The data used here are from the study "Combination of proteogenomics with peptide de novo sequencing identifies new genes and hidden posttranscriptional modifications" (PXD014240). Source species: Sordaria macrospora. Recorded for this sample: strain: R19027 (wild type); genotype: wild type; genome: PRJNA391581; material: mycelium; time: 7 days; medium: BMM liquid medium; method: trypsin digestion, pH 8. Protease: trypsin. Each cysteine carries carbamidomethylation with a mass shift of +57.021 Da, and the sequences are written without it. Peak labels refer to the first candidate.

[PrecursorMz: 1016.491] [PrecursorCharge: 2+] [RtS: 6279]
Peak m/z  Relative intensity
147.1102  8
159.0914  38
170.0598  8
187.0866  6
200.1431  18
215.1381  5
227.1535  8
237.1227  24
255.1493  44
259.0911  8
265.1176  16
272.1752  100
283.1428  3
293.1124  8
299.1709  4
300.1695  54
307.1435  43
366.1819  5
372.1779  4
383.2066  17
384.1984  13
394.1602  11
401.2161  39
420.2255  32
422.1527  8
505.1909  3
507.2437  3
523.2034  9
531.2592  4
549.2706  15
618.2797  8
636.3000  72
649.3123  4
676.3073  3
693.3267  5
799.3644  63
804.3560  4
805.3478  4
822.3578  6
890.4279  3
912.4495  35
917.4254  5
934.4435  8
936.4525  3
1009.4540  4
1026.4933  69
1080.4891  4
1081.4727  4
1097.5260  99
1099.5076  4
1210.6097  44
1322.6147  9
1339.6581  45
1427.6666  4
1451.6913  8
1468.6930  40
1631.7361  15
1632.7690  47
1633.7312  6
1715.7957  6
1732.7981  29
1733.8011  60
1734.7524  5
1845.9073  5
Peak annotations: 272.1752 [a2], 1097.5260 [y9], 636.3000 [y5], 1026.4933 [y8], 799.3644 [y6], 300.1695 [b2], 1339.6581 [y11], 1210.6097 [y10], 307.1435 [y2], 1468.6930 [y12], 401.2161 [b3], 159.0914 [imm(W)], 912.4495 [y7], 420.2255 [y3], 1732.7981 [y14], 237.1227 [int. TY-28], 383.2066 [b3-18], 265.1176 [int. TY], 1631.7361 [y13], 549.2706 [y4], 394.1602 [int. TYE], 1322.6147 [y11-17], 523.2034 [int. TYEE], 1451.6913 [y12-17], 293.1124 [int. YE], 259.0911 [int. EE], 618.2797 [y5-18], 147.1102 [y1], 422.1527 [int. YEE], 1715.7957 [y14-17], 822.3578 [b6], 215.1381 [int. LT], 917.4254 [b7-18], 1845.9073 [y15], 693.3267 [b5], 804.3560 [b6-18], 1080.4891 [y9-17], 1009.4540 [y8-17], 531.2592 [y4-18], 299.1709 [int. LAN], 372.1779 [int. EEL], 507.2437 [int. LTYE]
Interpretation: WLTYEELANLYSELCK
Confidence in the match: 99%
Modified residues: only the fixed ones | Source protein: Enolase (SMACR_00379, A0A8S8ZQ61) | Order taken from the database: none